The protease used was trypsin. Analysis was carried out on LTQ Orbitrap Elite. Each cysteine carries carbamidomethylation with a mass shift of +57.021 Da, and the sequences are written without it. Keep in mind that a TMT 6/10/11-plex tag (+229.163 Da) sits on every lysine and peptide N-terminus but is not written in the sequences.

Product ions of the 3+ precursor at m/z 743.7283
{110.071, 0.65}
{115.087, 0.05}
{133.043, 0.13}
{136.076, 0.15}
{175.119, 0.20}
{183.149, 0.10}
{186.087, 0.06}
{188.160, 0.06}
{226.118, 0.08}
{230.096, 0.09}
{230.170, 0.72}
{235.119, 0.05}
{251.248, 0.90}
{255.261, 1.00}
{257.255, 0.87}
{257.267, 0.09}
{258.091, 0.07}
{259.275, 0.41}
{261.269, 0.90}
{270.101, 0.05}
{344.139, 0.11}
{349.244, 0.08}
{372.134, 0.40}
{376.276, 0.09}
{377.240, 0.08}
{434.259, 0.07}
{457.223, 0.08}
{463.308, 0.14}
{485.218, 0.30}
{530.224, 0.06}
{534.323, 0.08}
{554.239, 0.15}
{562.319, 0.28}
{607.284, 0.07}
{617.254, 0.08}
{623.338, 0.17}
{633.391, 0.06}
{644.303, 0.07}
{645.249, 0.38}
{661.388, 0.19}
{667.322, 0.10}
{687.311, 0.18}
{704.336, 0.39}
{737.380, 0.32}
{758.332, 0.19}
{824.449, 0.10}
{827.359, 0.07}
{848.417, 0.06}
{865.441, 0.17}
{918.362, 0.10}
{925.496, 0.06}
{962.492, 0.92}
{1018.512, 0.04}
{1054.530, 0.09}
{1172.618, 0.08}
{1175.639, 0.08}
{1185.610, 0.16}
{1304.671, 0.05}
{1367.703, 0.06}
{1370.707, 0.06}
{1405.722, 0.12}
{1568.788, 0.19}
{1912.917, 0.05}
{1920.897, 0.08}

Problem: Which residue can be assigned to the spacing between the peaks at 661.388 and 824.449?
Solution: The observed gap, 163.061, agrees with the residue mass of tyrosine (Y), 163.063.

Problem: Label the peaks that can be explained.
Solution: 175.12 is y1, 607.28 is y5, 704.34 is y6, 1175.64 is y9, 1304.67 is y10, 1405.72 is y11, 1568.79 is y12, 377.24 is b1, 434.26 is b2, 562.32 is b3, 661.39 is b4, 824.45 is b5, 925.50 is b6, 1054.53 is b7, 687.31 is y6-NH3, 349.24 is a1, 534.32 is a3, 633.39 is a4, 136.08 is immonium Y, 230.17 is whole tag

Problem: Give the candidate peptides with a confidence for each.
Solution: FGQVYTEGGKPPGYDR, probability 0.99

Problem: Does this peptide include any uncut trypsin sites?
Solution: Count: 0.